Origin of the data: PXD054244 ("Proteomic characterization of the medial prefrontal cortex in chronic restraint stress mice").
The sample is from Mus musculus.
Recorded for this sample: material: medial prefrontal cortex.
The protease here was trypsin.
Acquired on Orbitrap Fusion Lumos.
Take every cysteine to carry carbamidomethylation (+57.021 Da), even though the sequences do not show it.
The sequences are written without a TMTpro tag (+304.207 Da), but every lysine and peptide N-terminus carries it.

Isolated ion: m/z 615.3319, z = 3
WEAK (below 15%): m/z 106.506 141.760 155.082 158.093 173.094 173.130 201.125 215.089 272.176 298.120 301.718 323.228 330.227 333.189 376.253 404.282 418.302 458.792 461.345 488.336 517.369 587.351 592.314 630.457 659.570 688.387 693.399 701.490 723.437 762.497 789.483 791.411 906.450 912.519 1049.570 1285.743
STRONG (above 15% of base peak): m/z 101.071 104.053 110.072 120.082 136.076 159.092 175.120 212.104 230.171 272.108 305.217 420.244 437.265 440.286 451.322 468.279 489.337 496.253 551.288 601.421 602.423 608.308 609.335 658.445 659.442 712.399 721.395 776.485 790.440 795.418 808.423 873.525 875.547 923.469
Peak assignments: 175.12 y1, 333.19 y3, 496.25 y4, 609.34 y5, 795.42 y6, 923.47 y7, 420.24 b1, 551.29 b2, 608.31 b3, 721.40 b4, 808.42 b5, 1049.57 b7, 158.09 y1-NH3, 592.31 y5-NH3, 906.45 y7-NH3, 693.40 a4, 101.07 imm(Q), 104.05 imm(M), 136.08 imm(Y), 159.09 imm(W), 305.22 cleaved tag
ID: DMGLSLQWLYSAR (prob. 0.99)
PTMs: only the fixed ones
Calculated monoisotopic mass: 1842.9623 Da
Intensity explained: 37%
Source protein: Transferrin receptor protein 1 (Tfrc, Q62351)
Location: 637-649
Protein's organism: Mus musculus
Residues whose order the peaks leave open: S11-A12